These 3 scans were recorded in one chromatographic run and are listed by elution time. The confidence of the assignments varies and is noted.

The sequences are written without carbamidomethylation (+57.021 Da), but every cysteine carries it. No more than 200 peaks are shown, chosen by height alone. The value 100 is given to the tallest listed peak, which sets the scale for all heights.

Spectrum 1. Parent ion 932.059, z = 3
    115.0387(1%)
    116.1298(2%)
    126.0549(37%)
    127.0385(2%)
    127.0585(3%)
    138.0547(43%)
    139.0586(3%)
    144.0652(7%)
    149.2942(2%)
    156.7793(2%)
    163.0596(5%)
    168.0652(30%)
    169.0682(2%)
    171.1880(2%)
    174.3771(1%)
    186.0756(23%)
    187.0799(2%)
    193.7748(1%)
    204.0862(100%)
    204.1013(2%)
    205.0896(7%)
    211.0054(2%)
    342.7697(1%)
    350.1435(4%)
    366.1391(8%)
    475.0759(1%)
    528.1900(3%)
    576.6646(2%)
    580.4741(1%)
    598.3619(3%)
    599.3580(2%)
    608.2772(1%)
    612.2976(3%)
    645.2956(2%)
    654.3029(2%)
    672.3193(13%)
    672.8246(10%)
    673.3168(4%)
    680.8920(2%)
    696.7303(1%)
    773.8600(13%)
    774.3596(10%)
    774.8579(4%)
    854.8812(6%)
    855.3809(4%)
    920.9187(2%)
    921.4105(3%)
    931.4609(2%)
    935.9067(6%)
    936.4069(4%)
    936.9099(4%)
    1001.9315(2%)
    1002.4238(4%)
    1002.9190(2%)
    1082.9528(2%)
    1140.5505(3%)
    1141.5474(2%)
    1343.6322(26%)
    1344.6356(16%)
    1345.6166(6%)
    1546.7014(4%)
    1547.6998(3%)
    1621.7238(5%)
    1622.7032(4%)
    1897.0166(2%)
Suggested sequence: no peptide assigned

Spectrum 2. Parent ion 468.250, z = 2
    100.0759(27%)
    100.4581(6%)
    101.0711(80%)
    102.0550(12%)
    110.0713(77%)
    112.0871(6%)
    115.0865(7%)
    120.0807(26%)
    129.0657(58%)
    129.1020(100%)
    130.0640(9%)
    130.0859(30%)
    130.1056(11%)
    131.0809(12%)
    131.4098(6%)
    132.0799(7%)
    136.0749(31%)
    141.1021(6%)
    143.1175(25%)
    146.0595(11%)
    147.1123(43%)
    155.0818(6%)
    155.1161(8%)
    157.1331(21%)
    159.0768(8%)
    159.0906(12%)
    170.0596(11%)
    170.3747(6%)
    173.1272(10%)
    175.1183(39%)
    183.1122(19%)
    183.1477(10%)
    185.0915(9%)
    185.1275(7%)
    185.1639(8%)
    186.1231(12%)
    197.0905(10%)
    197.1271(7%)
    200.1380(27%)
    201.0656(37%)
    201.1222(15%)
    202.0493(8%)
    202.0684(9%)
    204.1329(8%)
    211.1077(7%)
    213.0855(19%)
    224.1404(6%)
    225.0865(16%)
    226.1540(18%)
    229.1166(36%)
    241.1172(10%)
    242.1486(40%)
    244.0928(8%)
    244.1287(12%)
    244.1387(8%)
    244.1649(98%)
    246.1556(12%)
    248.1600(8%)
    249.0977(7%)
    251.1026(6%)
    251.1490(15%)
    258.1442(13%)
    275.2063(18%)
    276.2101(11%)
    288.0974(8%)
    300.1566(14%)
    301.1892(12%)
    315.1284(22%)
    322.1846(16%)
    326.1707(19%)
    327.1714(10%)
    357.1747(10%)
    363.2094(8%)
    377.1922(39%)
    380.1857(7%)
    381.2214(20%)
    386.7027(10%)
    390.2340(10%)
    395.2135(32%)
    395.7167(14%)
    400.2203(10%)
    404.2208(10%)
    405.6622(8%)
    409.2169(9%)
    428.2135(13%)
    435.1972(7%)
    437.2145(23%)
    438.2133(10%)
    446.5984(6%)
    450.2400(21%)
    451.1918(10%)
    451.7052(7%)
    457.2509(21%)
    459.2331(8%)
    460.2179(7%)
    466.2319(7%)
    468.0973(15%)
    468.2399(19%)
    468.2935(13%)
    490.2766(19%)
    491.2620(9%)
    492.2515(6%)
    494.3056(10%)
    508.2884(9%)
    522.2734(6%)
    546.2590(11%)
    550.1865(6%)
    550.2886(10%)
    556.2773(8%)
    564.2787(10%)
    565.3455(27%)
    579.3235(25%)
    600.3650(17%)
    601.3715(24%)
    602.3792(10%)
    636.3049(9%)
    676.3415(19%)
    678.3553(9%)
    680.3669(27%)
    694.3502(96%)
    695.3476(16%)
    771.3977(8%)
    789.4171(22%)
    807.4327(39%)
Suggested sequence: no peptide assigned

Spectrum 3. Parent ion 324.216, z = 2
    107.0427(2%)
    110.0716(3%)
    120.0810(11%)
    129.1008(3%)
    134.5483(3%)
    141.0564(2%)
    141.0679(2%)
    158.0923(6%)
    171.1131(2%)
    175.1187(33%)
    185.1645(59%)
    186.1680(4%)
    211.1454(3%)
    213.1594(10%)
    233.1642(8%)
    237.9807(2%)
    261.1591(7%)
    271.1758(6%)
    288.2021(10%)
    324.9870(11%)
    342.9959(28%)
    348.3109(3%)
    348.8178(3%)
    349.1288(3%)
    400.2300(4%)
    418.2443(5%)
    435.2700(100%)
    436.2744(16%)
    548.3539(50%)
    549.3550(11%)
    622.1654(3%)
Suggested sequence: unknown

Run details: This sample is of Marchantia polymorpha origin. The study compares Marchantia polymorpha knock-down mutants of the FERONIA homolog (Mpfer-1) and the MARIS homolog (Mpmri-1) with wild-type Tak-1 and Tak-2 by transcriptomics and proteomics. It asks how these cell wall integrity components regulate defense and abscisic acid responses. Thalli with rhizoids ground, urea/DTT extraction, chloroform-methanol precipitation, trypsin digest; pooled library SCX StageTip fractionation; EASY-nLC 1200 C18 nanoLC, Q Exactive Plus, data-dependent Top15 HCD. Experimental condition: run type: fraction series; material: thallus with rhizoids; pooled conditions: Tak-1, Tak-2, Mpfer-1, Mpmri-1; extract: strong cation exchange fractionation; fraction: SCX fraction 8. Proteins were proteolysed with trypsin. Mass spectrometer Q Exactive Plus, fragmentation HCD.